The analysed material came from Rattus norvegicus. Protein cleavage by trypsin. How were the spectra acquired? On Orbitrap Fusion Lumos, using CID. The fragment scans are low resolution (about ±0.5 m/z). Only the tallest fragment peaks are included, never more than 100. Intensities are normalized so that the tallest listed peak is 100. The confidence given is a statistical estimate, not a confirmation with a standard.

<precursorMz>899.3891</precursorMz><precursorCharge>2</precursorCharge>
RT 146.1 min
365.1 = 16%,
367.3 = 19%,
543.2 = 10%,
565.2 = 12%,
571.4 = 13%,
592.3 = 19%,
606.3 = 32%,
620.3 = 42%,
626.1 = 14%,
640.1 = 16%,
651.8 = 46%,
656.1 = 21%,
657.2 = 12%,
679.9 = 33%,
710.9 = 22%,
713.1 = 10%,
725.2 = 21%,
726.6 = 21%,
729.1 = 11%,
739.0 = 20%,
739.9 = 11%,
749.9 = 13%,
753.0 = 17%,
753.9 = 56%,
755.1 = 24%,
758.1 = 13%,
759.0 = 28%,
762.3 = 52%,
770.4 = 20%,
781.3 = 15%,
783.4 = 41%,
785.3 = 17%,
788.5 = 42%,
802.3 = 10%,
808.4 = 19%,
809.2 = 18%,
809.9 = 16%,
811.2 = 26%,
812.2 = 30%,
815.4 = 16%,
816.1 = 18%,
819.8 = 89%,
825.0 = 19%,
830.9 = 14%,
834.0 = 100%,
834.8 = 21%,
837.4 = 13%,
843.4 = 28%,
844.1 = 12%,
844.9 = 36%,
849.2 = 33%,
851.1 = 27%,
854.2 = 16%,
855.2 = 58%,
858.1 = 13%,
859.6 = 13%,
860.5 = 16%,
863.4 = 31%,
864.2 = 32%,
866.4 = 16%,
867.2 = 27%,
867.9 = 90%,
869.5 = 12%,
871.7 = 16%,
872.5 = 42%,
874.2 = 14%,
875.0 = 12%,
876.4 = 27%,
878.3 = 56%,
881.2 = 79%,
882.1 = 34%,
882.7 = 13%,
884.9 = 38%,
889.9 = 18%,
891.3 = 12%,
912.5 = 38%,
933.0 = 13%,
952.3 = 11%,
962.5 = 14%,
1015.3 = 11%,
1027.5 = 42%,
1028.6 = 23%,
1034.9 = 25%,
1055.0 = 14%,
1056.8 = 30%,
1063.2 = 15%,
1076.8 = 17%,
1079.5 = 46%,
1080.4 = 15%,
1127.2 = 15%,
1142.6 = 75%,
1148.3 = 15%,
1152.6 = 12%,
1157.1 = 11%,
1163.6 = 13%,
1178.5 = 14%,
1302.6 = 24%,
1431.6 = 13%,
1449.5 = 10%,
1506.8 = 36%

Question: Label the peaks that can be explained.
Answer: 1015.3 y8 | 1178.5 y9 +Y | 1431.6 y12 +GPV | 367.3 b1 +[TMT6plex]-H | 620.3 b4 +GPV | 783.4 b5 +Y | 912.5 b6 +E | 1027.5 b7 +D | 1142.6 b8 +D | 1302.6 b9 +C[Carbamidomethyl] | 651.8 b9++ | 1506.8 b11 +FG | 753.9 b11++ | 834.0 b12++ +C[Carbamidomethyl] | 592.3 a4 | 1028.6 b7 isotope

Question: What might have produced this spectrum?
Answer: [TMT6plex]-HGPVYEDDC[Carbamidomethyl]FGC[Carbamidomethyl]L
Confidence: very strong, 99%